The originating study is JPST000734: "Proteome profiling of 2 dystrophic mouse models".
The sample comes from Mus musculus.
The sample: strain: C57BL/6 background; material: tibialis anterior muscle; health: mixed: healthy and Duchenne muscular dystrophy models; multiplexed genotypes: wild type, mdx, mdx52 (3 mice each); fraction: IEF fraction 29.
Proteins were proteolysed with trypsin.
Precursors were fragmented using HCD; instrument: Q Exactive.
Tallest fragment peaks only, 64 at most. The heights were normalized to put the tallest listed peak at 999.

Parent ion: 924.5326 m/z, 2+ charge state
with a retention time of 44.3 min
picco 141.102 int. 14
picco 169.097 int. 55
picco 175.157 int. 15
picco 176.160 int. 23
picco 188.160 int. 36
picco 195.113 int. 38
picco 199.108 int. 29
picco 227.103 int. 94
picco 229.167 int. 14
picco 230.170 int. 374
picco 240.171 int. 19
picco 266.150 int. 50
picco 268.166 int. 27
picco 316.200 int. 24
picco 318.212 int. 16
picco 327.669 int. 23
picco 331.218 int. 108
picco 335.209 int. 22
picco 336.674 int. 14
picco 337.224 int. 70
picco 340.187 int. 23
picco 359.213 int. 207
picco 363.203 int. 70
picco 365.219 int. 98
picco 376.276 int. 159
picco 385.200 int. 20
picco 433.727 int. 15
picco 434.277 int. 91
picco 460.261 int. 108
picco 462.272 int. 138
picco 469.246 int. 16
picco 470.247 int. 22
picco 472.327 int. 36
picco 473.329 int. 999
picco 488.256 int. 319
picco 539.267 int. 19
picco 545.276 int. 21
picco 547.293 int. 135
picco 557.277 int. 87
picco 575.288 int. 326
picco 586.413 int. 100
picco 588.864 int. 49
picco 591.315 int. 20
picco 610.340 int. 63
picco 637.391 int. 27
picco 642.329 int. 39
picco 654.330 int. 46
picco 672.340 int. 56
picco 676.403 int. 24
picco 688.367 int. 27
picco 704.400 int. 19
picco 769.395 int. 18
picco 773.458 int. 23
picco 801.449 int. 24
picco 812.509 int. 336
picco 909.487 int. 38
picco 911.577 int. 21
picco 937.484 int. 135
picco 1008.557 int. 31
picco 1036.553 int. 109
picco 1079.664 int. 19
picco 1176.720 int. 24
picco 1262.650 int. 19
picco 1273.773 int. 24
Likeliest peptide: [TMT6plex]-EESPPPAVPEIPK[TMT6plex]
Certainty: 0.99
Modifications: a TMT 6/10/11-plex tag on the N-terminus and a TMT 6/10/11-plex tag on K13; Monoisotopic mass: 1847.0446 Da; Precursor mass error: +3.3 ppm; Matched intensity: 87%; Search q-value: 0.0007; Protein's organism: Mus musculus; Neutral mass: 1847.051 Da; Stretches of unproven order: P6-A7, P9-E10
Peak annotations: 141.102 internal PA-CO; 169.097 internal PA; 195.113 internal PP; 199.108 internal PE-CO; 227.103 internal PE; 230.170 whole tag; 266.150 internal PPA; 268.166 internal PAV; 331.218 a1; 340.187 internal PEI; 359.213 b1; 363.203 internal PPPA; 365.219 internal PPAV; 376.276 y1; 460.261 a2; 462.272 internal PPPAV; 470.247 b2-H2O; 473.329 y2; 488.256 b2; 547.293 a3; 557.277 b3-H2O; 575.288 b3; 586.413 y3; 588.864 y9 2+; 591.315 internal PPAVPE; 637.391 y10 2+; 654.330 b4-H2O; 672.340 b4; 769.395 b5; 812.509 y5; 909.487 a7; 911.577 y6; 937.484 b7; 1008.557 a8; 1036.553 b8; 1079.664 y8; 1176.720 y9; 1262.650 b10; 1273.773 y10